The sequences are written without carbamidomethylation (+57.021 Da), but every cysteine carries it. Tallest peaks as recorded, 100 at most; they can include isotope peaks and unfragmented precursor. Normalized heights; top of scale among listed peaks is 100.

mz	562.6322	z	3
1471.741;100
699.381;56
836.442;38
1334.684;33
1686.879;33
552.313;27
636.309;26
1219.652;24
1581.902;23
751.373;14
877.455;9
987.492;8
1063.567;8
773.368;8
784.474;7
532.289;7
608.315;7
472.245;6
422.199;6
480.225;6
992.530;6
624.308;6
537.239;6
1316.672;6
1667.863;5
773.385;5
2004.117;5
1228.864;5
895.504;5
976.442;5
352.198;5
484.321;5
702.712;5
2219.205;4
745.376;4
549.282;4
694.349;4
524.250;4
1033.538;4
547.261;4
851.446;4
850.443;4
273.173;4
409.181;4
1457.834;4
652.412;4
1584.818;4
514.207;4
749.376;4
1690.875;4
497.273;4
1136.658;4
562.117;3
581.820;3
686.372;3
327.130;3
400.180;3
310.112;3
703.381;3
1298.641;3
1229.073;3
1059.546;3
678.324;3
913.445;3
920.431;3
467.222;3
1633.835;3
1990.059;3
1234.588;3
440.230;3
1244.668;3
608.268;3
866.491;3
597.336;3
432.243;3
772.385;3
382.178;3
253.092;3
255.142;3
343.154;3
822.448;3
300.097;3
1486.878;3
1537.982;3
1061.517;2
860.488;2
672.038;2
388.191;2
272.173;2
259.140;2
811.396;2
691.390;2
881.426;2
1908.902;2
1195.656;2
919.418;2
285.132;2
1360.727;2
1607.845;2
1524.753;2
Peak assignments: 552.313 [y4], 699.381 [y5 +F], 836.442 [y6 +H], 992.530 [y8 +GV], 1063.567 [y9 +A], 532.289 [y9++], 581.820 [y10++ +V], 1219.652 [y11 +G], 1334.684 [y12 +D], 1471.741 [y13 +H], 1584.818 [y14 +I], 352.198 [b3 +TIH], 467.222 [b4 +D], 524.250 [b5 +G], 694.349 [b7 +VA], 751.373 [b8 +G], 850.443 [b9 +V], 987.492 [b10 +H], 259.140 [y2-NH3], 422.199 [y3-NH3], 1316.672 [y12-H2O], 822.448 [a9], 253.092 [HD internal], 285.132 [HF internal], 310.112 [HDG internal], 409.181 [HDGV internal], 851.446 [b9 M+1]
Candidates:
  TIHDGVAGVHFIYTR (secure)
Precursor mass error: +3.7 ppm
Matched intensity: 53%
Bond coverage: 11 of 14
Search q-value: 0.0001
From protein: Heterogeneous nuclear ribonucleoprotein F (Hnrnpf, Q9Z2X1)
Location: 35-49
Protein's organism: Mus musculus

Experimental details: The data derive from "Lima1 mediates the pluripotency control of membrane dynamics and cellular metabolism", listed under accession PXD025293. Source species: Mus musculus. The study examines the role of Lima1 in mouse embryos and pluripotent stem cells, including its control by the naive pluripotency circuit and its function in membrane blebbing and mitochondrial energetics. This proteomics dataset identifies potential Lima1 interactors by proximity-dependent biotinylation followed by enrichment of biotinylated peptides. Recorded for this sample: treatment: proximity-dependent biotinylation of Lima1 interactors; extract: anti-biotin antibody enrichment of biotinylated peptides. Proteolytic enzyme: trypsin. The measurements were made on timsTOF Pro. Multiply charged fragments may be listed at their singly charged m/z, since the data were charge-deconvoluted.